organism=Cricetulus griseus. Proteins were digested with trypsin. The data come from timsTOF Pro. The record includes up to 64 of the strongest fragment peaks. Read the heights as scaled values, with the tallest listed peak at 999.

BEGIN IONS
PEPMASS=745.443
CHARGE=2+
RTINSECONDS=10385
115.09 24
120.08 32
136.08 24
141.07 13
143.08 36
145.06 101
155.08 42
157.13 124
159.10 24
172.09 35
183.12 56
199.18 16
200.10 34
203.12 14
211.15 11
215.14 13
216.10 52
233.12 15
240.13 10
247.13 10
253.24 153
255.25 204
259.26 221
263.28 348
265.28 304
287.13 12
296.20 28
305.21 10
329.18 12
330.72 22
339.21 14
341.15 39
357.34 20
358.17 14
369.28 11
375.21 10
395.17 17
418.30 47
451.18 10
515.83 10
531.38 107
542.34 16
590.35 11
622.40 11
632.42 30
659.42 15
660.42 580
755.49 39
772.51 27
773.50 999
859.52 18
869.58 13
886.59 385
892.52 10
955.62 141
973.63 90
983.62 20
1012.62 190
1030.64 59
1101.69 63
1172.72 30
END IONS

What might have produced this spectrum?
(+304.21)-LIEIISGAAALD
ID confidence: firm, 99%
Alternative assignments: n/a

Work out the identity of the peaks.
216.10 [internal SGA], 247.13 [y2], 305.21 [tag ion], 329.18 [internal ISGA], 418.30 [b1], 531.38 [b2], 632.42 [a3], 660.42 [b3], 755.49 [b4-H2O], 773.50 [b4], 886.59 [b5], 955.62 [b6-H2O], 973.63 [b6], 1012.62 [b7-H2O], 1030.64 [b7], 1101.69 [b8], 1172.72 [b9]